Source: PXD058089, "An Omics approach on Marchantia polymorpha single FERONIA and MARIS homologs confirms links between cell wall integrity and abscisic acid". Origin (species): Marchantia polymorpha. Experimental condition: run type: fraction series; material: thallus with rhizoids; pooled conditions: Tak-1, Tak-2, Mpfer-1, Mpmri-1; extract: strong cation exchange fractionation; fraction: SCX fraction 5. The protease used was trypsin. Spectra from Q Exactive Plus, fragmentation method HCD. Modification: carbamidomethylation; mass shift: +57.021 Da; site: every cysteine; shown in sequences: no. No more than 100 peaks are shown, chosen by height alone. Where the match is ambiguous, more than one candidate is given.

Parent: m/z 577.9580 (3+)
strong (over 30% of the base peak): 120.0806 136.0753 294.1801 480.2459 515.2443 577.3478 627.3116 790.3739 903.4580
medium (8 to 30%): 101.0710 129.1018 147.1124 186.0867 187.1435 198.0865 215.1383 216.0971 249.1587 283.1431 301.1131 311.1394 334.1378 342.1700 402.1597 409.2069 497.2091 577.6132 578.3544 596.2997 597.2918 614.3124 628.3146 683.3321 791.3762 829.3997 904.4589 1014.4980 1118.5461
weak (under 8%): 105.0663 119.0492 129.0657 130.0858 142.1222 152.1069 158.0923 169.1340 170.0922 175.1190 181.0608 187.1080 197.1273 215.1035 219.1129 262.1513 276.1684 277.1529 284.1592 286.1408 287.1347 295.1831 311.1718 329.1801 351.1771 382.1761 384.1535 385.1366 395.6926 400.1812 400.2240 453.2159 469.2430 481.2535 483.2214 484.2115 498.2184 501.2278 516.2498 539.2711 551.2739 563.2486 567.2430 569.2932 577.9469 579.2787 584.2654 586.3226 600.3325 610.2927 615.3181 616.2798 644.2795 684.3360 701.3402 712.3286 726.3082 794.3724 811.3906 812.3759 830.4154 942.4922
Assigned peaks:
- 147.1124: y1
- 294.1801: y2
- 409.2069: y3
- 480.2459: y4
- 627.3116: y5
- 790.3739: y6
- 395.6926: y6^2
- 903.4580: y7
- 1118.5461: y9
- 215.1383: b2
- 329.1801: b3
- 515.2443: b5
- 614.3124: b6
- 701.3402: b7
- 829.3997: b8
- 942.4922: b9
- 129.1018: y1-H2O
- 130.0858: y1-NH3
- 276.1684: y2-H2O
- 277.1529: y2-NH3
- 610.2927: y5-NH3
- 1014.4980: y8-NH3
- 197.1273: b2-H2O
- 311.1718: b3-H2O
- 596.2997: b6-H2O
- 597.2918: b6-NH3
- 683.3321: b7-H2O
- 811.3906: b8-H2O
- 812.3759: b8-NH3
- 187.1435: a2
- 158.0923: internal NA-CO
- 186.0867: internal NA
- 187.1080: internal VS
- 198.0865: internal TN-H2O
- 215.1035: internal DV
- 216.0971: internal TN
- 219.1129: internal FA
- 283.1431: internal YF-CO
- 286.1408: internal ADV
- 287.1347: internal TNA
- 301.1131: internal NAD
- 311.1394: internal YF
- 334.1378: internal FAD
- 382.1761: internal YFA
- 400.1812: internal NADV
- 402.1597: internal TNAD
- 101.0710: immonium Q
- 120.0806: immonium F
- 136.0753: immonium Y
- 295.1831: y2 M+1
- 481.2535: y4 M+1
- 516.2498: b5 M+1
- 615.3181: b6 M+1
- 628.3146: y5 M+1
- 684.3360: b7-H2O M+1
- 791.3762: y6 M+1
- 904.4589: y7 M+1
Proposed peptide: LTNADVSQIYFADFK
Probability correct: 99%
Mods: none; Molecular formula: C80H118N18O25; Calculated monoisotopic mass: 1730.8516 Da; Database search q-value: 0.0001; Protein match: Aminomethyltransferase, mitochondrial (AXG93_1474s1190, A0A176WBQ4); Taxon: Marchantia polymorpha